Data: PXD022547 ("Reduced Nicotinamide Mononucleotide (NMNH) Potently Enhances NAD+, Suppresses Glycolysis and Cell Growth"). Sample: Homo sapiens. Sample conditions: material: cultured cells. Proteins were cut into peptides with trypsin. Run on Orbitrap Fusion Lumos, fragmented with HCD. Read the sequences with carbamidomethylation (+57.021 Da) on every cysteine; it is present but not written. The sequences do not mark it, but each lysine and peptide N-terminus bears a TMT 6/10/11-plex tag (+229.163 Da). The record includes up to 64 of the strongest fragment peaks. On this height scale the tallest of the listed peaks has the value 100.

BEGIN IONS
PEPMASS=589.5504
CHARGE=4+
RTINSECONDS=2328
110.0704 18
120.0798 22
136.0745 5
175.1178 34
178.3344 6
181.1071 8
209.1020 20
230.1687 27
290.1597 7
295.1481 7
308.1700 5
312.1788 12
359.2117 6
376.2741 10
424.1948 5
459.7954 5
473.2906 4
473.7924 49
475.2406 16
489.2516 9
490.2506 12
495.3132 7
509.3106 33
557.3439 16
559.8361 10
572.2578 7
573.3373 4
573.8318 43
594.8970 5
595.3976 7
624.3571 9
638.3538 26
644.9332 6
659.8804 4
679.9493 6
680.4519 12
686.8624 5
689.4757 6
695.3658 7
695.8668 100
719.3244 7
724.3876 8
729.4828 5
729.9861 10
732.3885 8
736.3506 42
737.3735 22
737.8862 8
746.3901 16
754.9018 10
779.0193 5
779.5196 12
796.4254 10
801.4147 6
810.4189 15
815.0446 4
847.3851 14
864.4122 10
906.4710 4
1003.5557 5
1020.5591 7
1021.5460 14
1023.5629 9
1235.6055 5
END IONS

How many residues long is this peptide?
A total of 15 residues.

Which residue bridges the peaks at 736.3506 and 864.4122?
Subtraction gives 128.0616, which matches the residue mass of glutamine (Q) (128.0586).

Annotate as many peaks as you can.
175.1178 is y1 +R; 312.1788 is y2 +H; 475.2406 is y3 +Y; 295.1481 is y4++ +N; 736.3506 is y5 +F; 864.4122 is y6 +Q; 359.2117 is b1 +E; 490.2506 is b2 +M; 473.7924 is b4++ +VK; 509.3106 is b5++ +A; 573.8318 is b6++ +E; 638.3538 is b7++ +E; 695.8668 is b8++ +D; 746.3901 is b9++ +T; 810.4189 is b10++ +Q; 572.2578 is y4-NH3; 719.3244 is y5-NH3; 847.3851 is y6-NH3; 424.1948 is y6-NH3++; 686.8624 is b8-H2O++; 801.4147 is b10-H2O++; 110.0704 is imm. H; 120.0798 is imm. F; 136.0745 is imm. Y; 230.1687 is tag ion

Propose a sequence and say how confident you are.
EMVKAEEDTQFNYHR
Estimated confidence: 0.99

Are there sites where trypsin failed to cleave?
No cut occurred after K4, so the count is 1.

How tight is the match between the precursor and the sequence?
The error is -0.2 ppm, given a calculated m/z of 589.5505.

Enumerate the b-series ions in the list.
b1, b2, b4, b5, b6, b7, b8, b9 and b10.